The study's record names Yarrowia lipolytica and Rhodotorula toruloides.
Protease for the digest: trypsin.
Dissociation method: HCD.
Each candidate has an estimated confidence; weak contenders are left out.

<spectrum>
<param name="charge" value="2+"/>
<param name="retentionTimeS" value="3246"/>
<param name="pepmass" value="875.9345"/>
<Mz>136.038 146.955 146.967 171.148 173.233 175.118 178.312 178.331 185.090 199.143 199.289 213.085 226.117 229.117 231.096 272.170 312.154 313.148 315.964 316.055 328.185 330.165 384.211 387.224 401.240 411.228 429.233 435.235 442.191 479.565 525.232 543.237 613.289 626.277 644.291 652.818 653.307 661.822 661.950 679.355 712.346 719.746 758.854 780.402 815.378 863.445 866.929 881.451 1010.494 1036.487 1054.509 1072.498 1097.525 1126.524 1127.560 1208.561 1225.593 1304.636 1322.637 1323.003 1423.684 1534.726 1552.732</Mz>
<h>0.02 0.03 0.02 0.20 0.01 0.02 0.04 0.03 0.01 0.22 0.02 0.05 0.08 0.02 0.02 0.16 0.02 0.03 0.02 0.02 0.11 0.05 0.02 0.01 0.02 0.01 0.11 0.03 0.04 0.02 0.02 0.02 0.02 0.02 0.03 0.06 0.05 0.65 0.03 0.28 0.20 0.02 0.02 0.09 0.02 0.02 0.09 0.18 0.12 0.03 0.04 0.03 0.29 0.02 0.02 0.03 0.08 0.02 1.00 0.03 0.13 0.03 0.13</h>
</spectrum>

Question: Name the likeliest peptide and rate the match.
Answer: VVETPQSETTPFYPR
Confidence: 0.99
Next best: -

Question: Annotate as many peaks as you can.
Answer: 171.148 is a2, 175.118 is y1, 199.143 is b2, 213.085 is internal ET-H2O, 226.117 is internal PQ, 229.117 is internal VE, 231.096 is internal ET, 272.170 is y2, 312.154 is internal VET-H2O, 313.148 is internal PQS, 328.185 is b3, 330.165 is internal VET, 401.240 is a4, 429.233 is b4, 435.235 is y3, 442.191 is internal PQSE, 543.237 is internal PQSET, 613.289 is y10^2+, 644.291 is internal PQSETT, 652.818 is y11-H2O^2+, 653.307 is y11-NH3^2+, 661.822 is y11^2+, 679.355 is y5, 712.346 is y12^2+, 780.402 is y6, 863.445 is y7-H2O, 866.929 is prec-H2O^2+, 881.451 is y7, 1010.494 is y8, 1054.509 is b10-H2O, 1097.525 is y9, 1208.561 is y10-NH3, 1225.593 is y10, 1304.636 is y11-H2O, 1322.637 is y11, 1423.684 is y12, 1534.726 is y13-H2O, 1552.732 is y13